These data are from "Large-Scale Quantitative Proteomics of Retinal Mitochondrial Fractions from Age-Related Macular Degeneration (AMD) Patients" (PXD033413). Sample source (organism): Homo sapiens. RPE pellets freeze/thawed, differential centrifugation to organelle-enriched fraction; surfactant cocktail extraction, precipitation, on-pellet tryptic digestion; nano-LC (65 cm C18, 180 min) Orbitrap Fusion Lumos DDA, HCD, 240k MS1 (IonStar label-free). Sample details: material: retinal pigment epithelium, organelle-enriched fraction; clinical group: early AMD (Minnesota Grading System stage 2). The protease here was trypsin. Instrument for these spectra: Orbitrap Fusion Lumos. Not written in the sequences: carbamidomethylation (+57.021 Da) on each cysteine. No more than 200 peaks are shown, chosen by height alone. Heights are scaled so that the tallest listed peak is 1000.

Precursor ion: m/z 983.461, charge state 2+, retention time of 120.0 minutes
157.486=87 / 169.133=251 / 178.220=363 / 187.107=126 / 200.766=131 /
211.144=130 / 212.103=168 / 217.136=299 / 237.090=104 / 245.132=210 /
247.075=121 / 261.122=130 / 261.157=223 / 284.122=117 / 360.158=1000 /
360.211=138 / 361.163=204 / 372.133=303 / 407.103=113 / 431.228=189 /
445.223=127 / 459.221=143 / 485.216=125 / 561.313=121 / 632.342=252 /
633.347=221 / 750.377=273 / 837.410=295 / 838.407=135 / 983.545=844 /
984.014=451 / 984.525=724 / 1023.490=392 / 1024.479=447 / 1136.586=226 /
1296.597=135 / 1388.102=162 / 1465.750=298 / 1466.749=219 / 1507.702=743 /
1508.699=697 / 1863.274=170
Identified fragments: y2 +NK 261.157 | y7 750.377 | y8 +S 837.410 | y9 +W 1023.490 | y10 +I 1136.586 | y11 +C 1296.597 | y13 +PN 1507.702 | b2 +LM 245.132 | b3 +D 360.158 | a2 217.136 | int(PN) 212.103 | int(MD) 247.075 | int(PNC) 372.133 | int(PNCI) 485.216 | b3 13C 361.163 | y8 13C 838.407 | y13 13C 1508.699
Peptide call: LMDVPNCIWSGGFEVNK (0.99)
Modifications: only the fixed ones
Formula: C87H132N22O26S2
Cleavages seen: 9 of 16
Protein's organism: Homo sapiens